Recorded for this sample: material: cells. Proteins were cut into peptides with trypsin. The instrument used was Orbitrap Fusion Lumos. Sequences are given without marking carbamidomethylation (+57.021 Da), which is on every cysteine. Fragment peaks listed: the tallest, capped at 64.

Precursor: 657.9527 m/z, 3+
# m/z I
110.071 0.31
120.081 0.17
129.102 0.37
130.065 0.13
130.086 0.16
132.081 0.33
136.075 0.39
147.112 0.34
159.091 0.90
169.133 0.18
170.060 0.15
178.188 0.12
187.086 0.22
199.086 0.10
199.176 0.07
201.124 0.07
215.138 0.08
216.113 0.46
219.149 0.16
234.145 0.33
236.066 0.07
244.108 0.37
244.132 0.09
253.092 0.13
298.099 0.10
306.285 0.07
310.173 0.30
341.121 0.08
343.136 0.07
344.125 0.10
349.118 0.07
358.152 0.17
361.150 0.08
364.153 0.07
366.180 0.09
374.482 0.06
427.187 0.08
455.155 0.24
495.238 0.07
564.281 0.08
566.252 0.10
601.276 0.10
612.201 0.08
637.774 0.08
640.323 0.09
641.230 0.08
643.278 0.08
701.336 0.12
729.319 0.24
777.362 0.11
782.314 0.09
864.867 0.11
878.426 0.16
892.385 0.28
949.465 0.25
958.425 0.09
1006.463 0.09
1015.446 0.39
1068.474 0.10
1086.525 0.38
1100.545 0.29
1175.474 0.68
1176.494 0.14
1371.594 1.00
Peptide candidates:
1. GWWGNPVCGPCHCAVSK | 0.98
PTMs: only the fixed ones
Error: +1.2 ppm
Explained intensity: 48%
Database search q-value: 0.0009
Order taken from the database: G1-W2, W3-N5, P10-C11, C13-V15
Identified fragments: 110.071 is H immonium, 129.102 is y1-H2O, 130.086 is y1-NH3, 147.112 is y1, 159.091 is W immonium, 216.113 is a2, 234.145 is y2, 244.108 is b2, 298.099 is int CH, 358.152 is int WGN, 564.281 is y5, 637.774 is y11++, 701.336 is y6, 864.867 is y15++, 958.425 is y8, 1015.446 is y9, 1175.474 is y10, 1371.594 is y12